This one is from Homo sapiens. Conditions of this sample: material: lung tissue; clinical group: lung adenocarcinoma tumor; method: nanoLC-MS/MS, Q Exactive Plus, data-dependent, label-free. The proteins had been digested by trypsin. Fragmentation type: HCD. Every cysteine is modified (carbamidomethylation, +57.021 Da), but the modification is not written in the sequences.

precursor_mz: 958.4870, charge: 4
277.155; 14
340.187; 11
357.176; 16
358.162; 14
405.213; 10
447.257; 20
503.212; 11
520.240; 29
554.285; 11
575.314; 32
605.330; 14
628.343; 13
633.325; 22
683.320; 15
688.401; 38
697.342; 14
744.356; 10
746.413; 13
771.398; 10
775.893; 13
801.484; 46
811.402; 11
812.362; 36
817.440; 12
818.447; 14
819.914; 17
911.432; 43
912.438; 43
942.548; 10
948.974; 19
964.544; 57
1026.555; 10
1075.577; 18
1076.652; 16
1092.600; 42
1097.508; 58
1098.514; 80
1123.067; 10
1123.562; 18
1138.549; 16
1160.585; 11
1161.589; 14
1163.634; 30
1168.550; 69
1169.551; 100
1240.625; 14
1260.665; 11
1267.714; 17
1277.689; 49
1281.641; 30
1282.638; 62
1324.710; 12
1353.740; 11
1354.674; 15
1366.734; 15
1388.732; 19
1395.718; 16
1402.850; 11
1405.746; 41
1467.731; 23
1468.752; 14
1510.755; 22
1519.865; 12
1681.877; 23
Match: IDEPLEGSEDRIITITGTQDQIQNAQYLLQNSVK selected as M+1, probability 0.40; alternatively IDEPLEGSEDRIITITGTQ[Deamidated]DQIQNAQYLLQNSVK, probability 0.25; alternatively IDEPLEGSEDRIITITGTQDQ[Deamidated]IQNAQYLLQNSVK, probability 0.20
Source protein: Heterogeneous nuclear ribonucleoprotein K (HNRNPK, P61978)
Residues: 423-456
Taxon: Homo sapiens
Observed mass: 3829.919 Da (M+1 peak)
Matched peaks (best match):
y4: 447.257
y5: 575.314
y6: 688.401
y7: 801.484
y8: 964.544
y9: 1092.600
y10: 1163.634
y11: 1277.689
y12: 1405.746
b3: 358.162
b6: 697.342
b13: 1467.731
b15: 1681.877
y9-NH3: 1075.577
y11-NH3: 1260.665
y12-NH3: 1388.732
y20-NH3^2+: 1123.067
b14-H2O^2+: 775.893
int. EPL: 340.187
int. DQI: 357.176
int. QYL: 405.213
y20-NH3^2+ 13C: 1123.562